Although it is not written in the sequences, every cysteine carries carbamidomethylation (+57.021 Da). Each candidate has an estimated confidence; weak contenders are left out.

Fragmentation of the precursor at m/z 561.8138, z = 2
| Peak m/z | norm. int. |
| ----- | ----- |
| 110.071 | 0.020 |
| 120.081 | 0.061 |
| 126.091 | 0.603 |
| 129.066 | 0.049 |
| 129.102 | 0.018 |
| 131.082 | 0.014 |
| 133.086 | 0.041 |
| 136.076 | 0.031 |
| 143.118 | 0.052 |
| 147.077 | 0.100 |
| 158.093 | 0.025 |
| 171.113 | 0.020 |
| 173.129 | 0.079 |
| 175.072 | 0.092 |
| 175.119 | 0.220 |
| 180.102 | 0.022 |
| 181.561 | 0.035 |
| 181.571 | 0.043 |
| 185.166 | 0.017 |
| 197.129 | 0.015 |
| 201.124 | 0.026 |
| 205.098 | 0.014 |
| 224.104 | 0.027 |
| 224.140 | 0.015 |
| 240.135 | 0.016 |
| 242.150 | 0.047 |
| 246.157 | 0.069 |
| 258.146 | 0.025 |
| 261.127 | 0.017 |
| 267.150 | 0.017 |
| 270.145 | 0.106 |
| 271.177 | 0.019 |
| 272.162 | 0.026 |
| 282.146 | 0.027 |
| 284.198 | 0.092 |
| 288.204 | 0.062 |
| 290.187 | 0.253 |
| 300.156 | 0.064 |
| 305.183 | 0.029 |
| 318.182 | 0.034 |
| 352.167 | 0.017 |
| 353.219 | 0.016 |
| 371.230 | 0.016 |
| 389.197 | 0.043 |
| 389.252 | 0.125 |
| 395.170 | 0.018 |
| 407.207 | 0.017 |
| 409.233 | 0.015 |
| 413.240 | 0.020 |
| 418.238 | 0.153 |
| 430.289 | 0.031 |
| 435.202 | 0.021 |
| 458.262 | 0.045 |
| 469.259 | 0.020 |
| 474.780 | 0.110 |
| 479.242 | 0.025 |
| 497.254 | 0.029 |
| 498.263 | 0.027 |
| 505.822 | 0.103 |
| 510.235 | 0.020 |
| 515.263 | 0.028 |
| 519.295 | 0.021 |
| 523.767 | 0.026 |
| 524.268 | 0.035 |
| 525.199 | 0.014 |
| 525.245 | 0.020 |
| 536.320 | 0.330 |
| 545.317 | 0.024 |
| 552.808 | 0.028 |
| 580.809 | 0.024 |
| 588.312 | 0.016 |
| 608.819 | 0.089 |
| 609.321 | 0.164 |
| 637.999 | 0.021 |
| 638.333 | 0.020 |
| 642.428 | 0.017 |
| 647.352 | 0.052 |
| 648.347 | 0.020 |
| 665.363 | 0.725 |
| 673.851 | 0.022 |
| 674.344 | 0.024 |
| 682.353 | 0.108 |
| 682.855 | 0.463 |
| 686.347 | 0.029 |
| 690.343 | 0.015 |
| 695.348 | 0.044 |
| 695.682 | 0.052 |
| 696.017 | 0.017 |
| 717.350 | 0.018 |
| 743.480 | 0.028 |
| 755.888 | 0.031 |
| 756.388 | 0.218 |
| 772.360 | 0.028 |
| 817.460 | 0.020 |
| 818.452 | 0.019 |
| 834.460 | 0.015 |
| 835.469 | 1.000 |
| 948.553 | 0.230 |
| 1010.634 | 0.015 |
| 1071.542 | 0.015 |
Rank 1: SSIK[Acetyl]EFTLR 0.99
PTMs: acetylation on K4 | Formula: C50H83N13O16 | Theoretical neutral mass: 1121.6081 Da | Explained intensity: 61% | Cleavages seen: 7 of 8 | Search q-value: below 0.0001 | Source protein: Vacuolar protein sorting-associated protein 17 (VPS17, P32913)
Fragment matches: Imm-F at 120.081 | Imm-K(ac)-NH3 at 126.091 | Imm-K(ac) at 143.118 | a2 at 147.077 | y1-NH3 at 158.093 | int. SI-CO at 173.129 | b2 at 175.072 | y1 at 175.119 | int. SI at 201.124 | b3-H2O at 270.145 | y2-NH3 at 271.177 | int. K[Acetyl]E-CO at 272.162 | int. K[Acetyl]E-H2O at 282.146 | int. IK[Acetyl] at 284.198 | y2 at 288.204 | int. K[Acetyl]E at 300.156 | int. SIK[Acetyl]-H2O at 353.219 | int. SIK[Acetyl] at 371.230 | y3 at 389.252 | y6-H2O^2+ at 409.233 | int. IK[Acetyl]E at 413.240 | y6^2+ at 418.238 | b4 at 458.262 | y7^2+ at 474.780 | y4-NH3 at 519.295 | y4 at 536.320 | precursor-H2O^2+ at 552.808 | y5-H2O at 647.352 | y5 at 665.363 | b6-NH3 at 717.350 | y6-H2O at 817.460 | y6 at 835.469 | y7 at 948.553

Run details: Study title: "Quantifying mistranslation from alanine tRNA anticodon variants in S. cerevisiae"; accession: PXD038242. The biological material was derived from Saccharomyces cerevisiae. The sample: material: cells; medium: medium lacking leucine and uracil. Proteins were proteolysed with trypsin. Measured on Orbitrap Eclipse (HCD).